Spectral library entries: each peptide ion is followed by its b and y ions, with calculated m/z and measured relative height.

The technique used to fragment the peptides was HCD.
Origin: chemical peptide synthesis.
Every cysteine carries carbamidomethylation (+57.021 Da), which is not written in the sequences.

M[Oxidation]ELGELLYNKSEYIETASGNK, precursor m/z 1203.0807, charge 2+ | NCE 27
(261.156,17.25) "y2" / (277.085,25.17) "b2" / (318.177,19.78) "y3"
(390.169,62.60) "b3" / (405.209,60.40) "y4" / (576.233,25.44) "b5"
(577.294,58.30) "y6" / (689.317,23.83) "b6" / (706.337,62.60) "y7"
(802.401,59.42) "b7" / (915.468,19.91) "y16(2+)" / (965.461,23.14) "b16(2+)"
(965.465,23.14) "b8" / (982.484,19.62) "y9" / (1008.500,24.67) "y18(2+)"
(1065.042,100.00) "y19(2+)" / (1198.559,62.84) "y11" / (1326.654,21.90) "y12"
(1440.697,71.97) "y13"

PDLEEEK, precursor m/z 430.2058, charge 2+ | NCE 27
(147.113,44.48) "y1" / (213.087,36.43) "b2" / (276.155,30.08) "y2"
(326.171,14.77) "b3" / (405.198,7.85) "y3" / (455.214,6.62) "b4"
(534.241,13.45) "y4" / (584.256,12.92) "b5" / (647.325,55.22) "y5"
(762.352,100.00) "y6"

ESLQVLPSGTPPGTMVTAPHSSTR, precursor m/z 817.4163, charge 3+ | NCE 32
(175.119,1.84) "y1" / (217.082,1.43) "b2" / (294.148,1.86) "y5(2+)"
(330.166,1.67) "b3" / (342.675,0.86) "y6(2+)" / (363.199,1.12) "y3"
(450.231,1.43) "y4" / (458.225,6.70) "b4" / (557.293,6.80) "b5"
(587.290,1.24) "y5" / (594.296,0.71) "y11(2+)" / (670.377,2.38) "b6"
(671.333,5.60) "y13(2+)" / (684.342,12.56) "y6" / (719.859,100.00) "y14(2+)"
(755.379,5.37) "y7" / (770.383,0.95) "y15(2+)" / (842.410,1.13) "y17(2+)"
(856.427,8.61) "y8" / (890.936,17.33) "y18(2+)" / (947.478,4.94) "y19(2+)"
(955.496,4.84) "y9" / (1086.536,5.27) "y10" / (1187.584,1.43) "y11"
(1244.605,2.58) "y12" / (1341.658,12.42) "y13" / (1438.711,17.05) "y14"
(1596.780,1.00) "y16" / (1683.812,0.87) "y17"

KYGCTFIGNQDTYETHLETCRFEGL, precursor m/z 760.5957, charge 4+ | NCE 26
(132.102,50.24) "y1" / (189.123,10.46) "y2" / (305.636,8.54) "b5(2+)"
(379.171,14.54) "b6(2+)" / (585.274,18.84) "b10(2+)" / (610.265,35.50) "b5"
(681.827,21.73) "y11(2+)" / (746.348,31.59) "y12(2+)" / (757.334,90.82) "b6"
(827.880,43.21) "y13(2+)" / (870.418,52.25) "b7" / (878.404,68.90) "y14(2+)"
(882.414,15.64) "y7" / (927.439,45.63) "b8" / (935.917,100.00) "y15(2+)"
(999.947,29.32) "y16(2+)" / (1011.456,26.81) "y8" / (1085.479,49.32) "y18(2+)"

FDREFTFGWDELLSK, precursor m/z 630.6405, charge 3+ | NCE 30
(147.113,16.50) "y1" / (234.145,43.55) "y2" / (263.103,2.24) "b2"
(274.627,0.86) "b4(2+)" / (347.229,25.49) "y3" / (348.161,2.60) "b5(2+)"
(398.685,8.35) "b6(2+)" / (419.204,6.54) "b3" / (445.735,9.72) "y7(2+)"
(460.313,16.58) "y4" / (472.219,4.64) "b7(2+)" / (500.730,2.18) "b8(2+)"
(547.779,6.50) "y9(2+)" / (548.246,10.11) "b4" / (589.356,24.73) "y5"
(593.769,3.48) "b9(2+)" / (651.283,2.90) "b10(2+)" / (695.315,20.45) "b5"
(704.383,100.00) "y6" / (715.804,1.64) "b11(2+)" / (796.362,62.74) "b6"
(814.409,2.19) "y13(2+)" / (871.923,2.35) "y14(2+)" / (890.462,34.99) "y7"
(943.431,24.69) "b7" / (947.483,71.73) "y8" / (1000.452,40.50) "b8"
(1094.552,14.09) "y9" / (1186.532,1.40) "b9" / (1195.599,1.33) "y10"
(1430.601,2.27) "b11"

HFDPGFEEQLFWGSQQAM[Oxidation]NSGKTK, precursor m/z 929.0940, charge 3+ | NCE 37
(147.113,43.92) "y1" / (248.160,43.07) "y2" / (285.135,56.20) "b2"
(400.162,93.46) "b3" / (520.309,43.65) "y5" / (554.236,46.44) "b5"
(634.352,25.85) "y6" / (701.304,86.77) "b6" / (830.347,100.00) "b7"
(959.389,38.96) "b8" / (1087.448,76.12) "b9" / (1200.532,33.28) "b10"
(1347.600,29.54) "b11"

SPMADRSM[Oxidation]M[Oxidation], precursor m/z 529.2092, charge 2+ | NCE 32
(166.053,45.46) "y1" / (185.092,46.12) "b2" / (316.133,8.32) "b3"
(387.170,7.01) "b4" / (485.693,53.47) "y8(2+)" / (556.222,18.16) "y4"
(671.249,30.54) "y5" / (742.286,100.00) "y6" / (745.330,15.48) "b7"
(873.326,77.93) "y7" / (892.365,12.78) "b8"

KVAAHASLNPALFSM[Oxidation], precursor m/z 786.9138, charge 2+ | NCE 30
(166.053,49.73) "y1" / (228.171,0.78) "b2" / (253.085,100.00) "y2"
(299.208,1.45) "b3" / (370.245,2.68) "b4" / (400.154,47.63) "y3"
(446.754,12.52) "b9(2+)" / (495.280,20.21) "b10(2+)" / (507.304,9.97) "b5"
(513.238,10.68) "y4" / (530.799,70.21) "b11(2+)" / (578.341,14.95) "b6"
(584.275,1.21) "y5" / (587.341,47.41) "b12(2+)" / (660.875,16.13) "b13(2+)"
(681.328,23.11) "y6" / (704.391,7.53) "b14(2+)" / (778.457,12.27) "b8"
(795.371,2.54) "y7" / (892.500,46.09) "b9" / (989.553,2.74) "b10"
(1060.590,25.00) "b11" / (1173.674,39.11) "b12" / (1203.583,1.02) "y11"
(1320.742,19.86) "b13" / (1345.657,1.03) "y13" / (1407.774,1.70) "b14"

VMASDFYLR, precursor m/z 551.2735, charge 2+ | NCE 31
(175.119,4.68) "y1" / (231.116,23.22) "b2" / (288.203,1.61) "y2"
(302.153,3.23) "b3" / (389.185,0.32) "b4" / (436.219,0.26) "y7(2+)"
(451.266,3.19) "y3" / (501.739,0.57) "y8(2+)" / (598.335,18.27) "y4"
(713.362,8.62) "y5" / (800.394,28.98) "y6" / (871.431,100.00) "y7"
(1002.471,19.74) "y8"

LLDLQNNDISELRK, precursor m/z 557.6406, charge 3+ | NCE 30
(147.113,9.39) "y1" / (227.175,23.40) "b2" / (303.214,4.24) "y2"
(316.690,1.44) "y5(2+)" / (342.202,16.50) "b3" / (373.232,2.20) "y6(2+)"
(416.298,5.81) "y3" / (487.767,3.02) "y8(2+)" / (544.788,10.63) "y9(2+)"
(608.818,18.51) "y10(2+)" / (632.373,23.43) "y5" / (665.360,26.66) "y11(2+)"
(722.873,100.00) "y12(2+)" / (745.457,11.59) "y6" / (779.415,30.30) "y13(2+)"
(860.484,5.46) "y7" / (926.458,3.41) "b8" / (974.527,5.43) "y8"
(1088.569,11.97) "y9" / (1216.628,2.33) "y10"

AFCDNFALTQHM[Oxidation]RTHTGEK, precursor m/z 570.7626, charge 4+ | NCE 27
(147.113,4.67) "y1" / (219.113,9.57) "b2" / (434.225,2.15) "y4"
(509.256,3.23) "y13(3+)" / (556.767,2.38) "y9(2+)" / (558.279,2.55) "y14(3+)"
(571.283,100.00) "y5" / (596.293,2.71) "y15(3+)" / (608.213,1.87) "b5"
(620.796,6.46) "y10(2+)" / (634.636,8.55) "y16(3+)" / (671.320,16.80) "y11(2+)"
(672.331,3.21) "y6" / (687.979,40.16) "y17(3+)" / (727.862,15.22) "y12(2+)"
(763.381,24.06) "y13(2+)" / (836.915,3.84) "y14(2+)" / (893.936,7.75) "y15(2+)"
(951.450,3.27) "y16(2+)"

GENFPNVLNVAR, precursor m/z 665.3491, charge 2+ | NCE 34
(175.119,13.18) "y1" / (187.071,19.56) "b2" / (246.156,3.97) "y2"
(301.114,29.61) "b3" / (345.224,3.23) "y3" / (441.761,15.95) "y8(2+)"
(448.183,5.89) "b4" / (459.267,9.90) "y4" / (515.296,3.59) "y9(2+)"
(545.235,0.73) "b5" / (572.352,16.39) "y5" / (671.420,7.34) "y6"
(785.463,12.05) "y7" / (882.516,100.00) "y8" / (1029.584,6.38) "y9"
(1143.627,2.16) "y10"

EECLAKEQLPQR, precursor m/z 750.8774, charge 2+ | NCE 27
(175.119,12.68) "y1" / (259.092,8.59) "b2" / (303.178,2.49) "y2"
(366.173,2.49) "b6(2+)" / (400.230,86.67) "y3" / (419.123,46.97) "b3"
(449.759,4.89) "y7(2+)" / (485.277,7.65) "y8(2+)" / (513.314,22.25) "y4"
(532.207,15.59) "b4" / (541.819,5.79) "y9(2+)" / (603.244,24.00) "b5"
(621.835,100.00) "y10(2+)" / (641.373,39.16) "y5" / (686.356,30.40) "y11(2+)"
(731.339,4.31) "b6" / (770.416,84.38) "y6" / (860.382,13.88) "b7"
(898.510,80.57) "y7" / (969.548,76.51) "y8" / (988.440,11.13) "b8"
(1082.632,23.33) "y9" / (1101.525,21.85) "b9" / (1242.662,9.42) "y10"
(1326.636,4.37) "b11"

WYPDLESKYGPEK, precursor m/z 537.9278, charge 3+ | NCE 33
(147.113,12.27) "y1" / (276.155,1.92) "y2" / (350.150,6.05) "b2"
(361.198,1.35) "y6(2+)" / (373.208,8.40) "y3" / (404.714,6.45) "y7(2+)"
(430.230,18.55) "y4" / (469.235,2.25) "y8(2+)" / (525.777,17.41) "y9(2+)"
(583.290,14.42) "y10(2+)" / (593.293,25.15) "y5" / (631.817,100.00) "y11(2+)"
(675.314,0.79) "b5" / (713.348,15.47) "y12(2+)" / (721.388,8.19) "y6"
(733.335,0.99) "b12(2+)" / (808.420,30.88) "y7" / (937.463,23.56) "y8"
(1019.483,1.21) "b8" / (1050.547,18.40) "y9" / (1165.573,17.58) "y10"
(1262.626,1.06) "y11"